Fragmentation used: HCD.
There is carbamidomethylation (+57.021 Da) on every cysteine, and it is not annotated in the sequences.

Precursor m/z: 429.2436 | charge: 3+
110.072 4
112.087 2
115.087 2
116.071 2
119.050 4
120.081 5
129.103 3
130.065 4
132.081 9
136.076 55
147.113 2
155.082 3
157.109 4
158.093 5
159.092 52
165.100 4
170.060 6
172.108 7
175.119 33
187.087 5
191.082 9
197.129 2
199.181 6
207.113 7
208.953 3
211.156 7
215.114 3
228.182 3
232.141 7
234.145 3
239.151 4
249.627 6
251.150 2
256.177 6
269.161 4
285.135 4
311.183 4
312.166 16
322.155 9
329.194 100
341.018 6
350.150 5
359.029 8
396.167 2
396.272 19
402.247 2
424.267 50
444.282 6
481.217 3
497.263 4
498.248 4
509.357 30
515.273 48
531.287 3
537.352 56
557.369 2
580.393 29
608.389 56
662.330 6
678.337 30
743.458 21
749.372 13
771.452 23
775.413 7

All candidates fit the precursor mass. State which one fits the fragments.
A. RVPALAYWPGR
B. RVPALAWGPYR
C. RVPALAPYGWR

Option A, RVPALAYWPGR.

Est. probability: 0.99
Fragment ions: 112.087 -> imm R-17, 120.081 -> b2-17^2+, 136.076 -> imm Y, 155.082 -> int. PG, 157.109 -> y1-18, 158.093 -> y1-17, 159.092 -> imm W, 165.100 -> y3^2+, 175.119 -> y1, 197.129 -> int. VP, 215.114 -> y2-17, 228.182 -> a2, 232.141 -> y2, 239.151 -> b2-17, 249.627 -> y4-17^2+, 256.177 -> b2, 311.183 -> y3-18, 312.166 -> y3-17, 322.155 -> int. YW-28, 329.194 -> y3, 350.150 -> int. YW, 396.272 -> a4, 424.267 -> b4, 497.263 -> y4-18, 498.248 -> y4-17, 509.357 -> a5, 515.273 -> y4, 537.352 -> b5, 580.393 -> a6, 608.389 -> b6, 678.337 -> y5, 743.458 -> a7, 749.372 -> y6, 771.452 -> b7